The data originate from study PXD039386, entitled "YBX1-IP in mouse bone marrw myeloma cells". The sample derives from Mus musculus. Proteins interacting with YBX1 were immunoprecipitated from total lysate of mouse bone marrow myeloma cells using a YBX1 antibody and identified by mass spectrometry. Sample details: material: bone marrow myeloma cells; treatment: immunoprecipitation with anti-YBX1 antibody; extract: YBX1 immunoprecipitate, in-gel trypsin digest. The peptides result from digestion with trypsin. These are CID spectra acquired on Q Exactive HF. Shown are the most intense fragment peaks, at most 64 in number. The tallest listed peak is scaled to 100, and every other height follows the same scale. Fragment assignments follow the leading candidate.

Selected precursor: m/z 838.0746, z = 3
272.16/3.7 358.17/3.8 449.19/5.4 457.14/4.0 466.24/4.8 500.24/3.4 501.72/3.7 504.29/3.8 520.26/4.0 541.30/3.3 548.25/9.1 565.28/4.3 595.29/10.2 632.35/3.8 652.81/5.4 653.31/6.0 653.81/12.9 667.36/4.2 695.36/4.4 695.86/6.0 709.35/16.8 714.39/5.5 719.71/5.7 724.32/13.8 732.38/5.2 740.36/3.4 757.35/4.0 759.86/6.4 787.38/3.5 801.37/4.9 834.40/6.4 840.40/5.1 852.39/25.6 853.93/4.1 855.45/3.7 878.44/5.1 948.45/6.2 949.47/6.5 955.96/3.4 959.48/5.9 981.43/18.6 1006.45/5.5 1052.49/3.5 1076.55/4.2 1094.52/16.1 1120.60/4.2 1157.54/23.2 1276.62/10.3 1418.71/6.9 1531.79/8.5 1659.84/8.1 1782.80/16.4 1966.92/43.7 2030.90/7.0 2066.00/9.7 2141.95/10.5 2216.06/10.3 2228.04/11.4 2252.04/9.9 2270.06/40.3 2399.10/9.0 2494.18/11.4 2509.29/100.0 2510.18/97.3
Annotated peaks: none made
Candidates: none found
Measured neutral mass: 2511.202 Da